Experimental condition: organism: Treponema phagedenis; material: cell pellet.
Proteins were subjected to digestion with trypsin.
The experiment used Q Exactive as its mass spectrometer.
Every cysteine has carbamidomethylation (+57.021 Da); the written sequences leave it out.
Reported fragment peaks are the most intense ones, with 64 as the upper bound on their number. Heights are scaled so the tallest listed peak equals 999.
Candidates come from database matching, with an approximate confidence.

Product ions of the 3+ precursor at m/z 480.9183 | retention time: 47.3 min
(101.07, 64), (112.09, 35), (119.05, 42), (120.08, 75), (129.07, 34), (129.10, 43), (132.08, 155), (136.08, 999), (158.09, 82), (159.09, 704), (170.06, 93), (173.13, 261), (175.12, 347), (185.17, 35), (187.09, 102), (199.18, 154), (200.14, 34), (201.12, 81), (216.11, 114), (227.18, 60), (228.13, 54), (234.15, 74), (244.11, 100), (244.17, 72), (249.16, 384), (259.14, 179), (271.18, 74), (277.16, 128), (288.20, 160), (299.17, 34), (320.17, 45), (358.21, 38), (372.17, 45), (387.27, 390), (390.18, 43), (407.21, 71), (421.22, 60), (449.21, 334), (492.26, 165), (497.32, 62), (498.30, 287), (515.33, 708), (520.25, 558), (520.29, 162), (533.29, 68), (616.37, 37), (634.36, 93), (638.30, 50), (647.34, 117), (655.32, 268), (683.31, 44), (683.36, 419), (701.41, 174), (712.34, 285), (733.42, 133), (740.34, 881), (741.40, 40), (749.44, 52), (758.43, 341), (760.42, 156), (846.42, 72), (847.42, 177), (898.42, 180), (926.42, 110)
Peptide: RYEAYGWQVLR
ID confidence: 99%
Formula: C67H97N19O17; Intensity explained: 65%; Bond coverage: 9 of 10; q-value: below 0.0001; Residues whose order the peaks leave open: R1-Y2
Ions assigned:
136.08 imm Y
740.34 b6+
515.33 y4+
159.09 imm W
520.25 b4+
387.27 y3+
175.12 y1+
758.43 y6+
449.21 b3+
498.30 y4-NH3+
712.34 a6+
898.42 a7+
701.41 y5+
492.26 a4+
288.20 y2+
216.11 int. GW-CO
926.42 b7+
244.11 int. GW
158.09 y1-NH3+
271.18 y2-NH3+
101.07 imm Q
497.32 y4-H2O+
421.22 a3+
228.13 int. QV
320.17 b2+
372.17 int. GWQ
741.40 y6-NH3+
112.09 imm R-NH3
200.14 int. QV-CO
Probably mixed in: LYYLMTR (2+), giving b2+ 277.16, y3+ 407.21, y4+ 520.29, y5+ 683.36, y6+ 846.42